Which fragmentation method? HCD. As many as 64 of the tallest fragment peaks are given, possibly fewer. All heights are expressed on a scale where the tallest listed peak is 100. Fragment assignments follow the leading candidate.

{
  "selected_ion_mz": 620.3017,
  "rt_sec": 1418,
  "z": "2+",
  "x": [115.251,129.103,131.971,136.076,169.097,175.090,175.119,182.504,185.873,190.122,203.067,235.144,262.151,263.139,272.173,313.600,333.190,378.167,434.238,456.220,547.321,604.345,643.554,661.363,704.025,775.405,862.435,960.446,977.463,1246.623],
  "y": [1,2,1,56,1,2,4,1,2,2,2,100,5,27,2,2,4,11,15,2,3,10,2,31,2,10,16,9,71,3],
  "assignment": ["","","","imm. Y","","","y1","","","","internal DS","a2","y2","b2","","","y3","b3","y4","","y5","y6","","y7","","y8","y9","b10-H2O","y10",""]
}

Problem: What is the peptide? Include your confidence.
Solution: YVDSNGGLTASR
Confidence in the match: 99%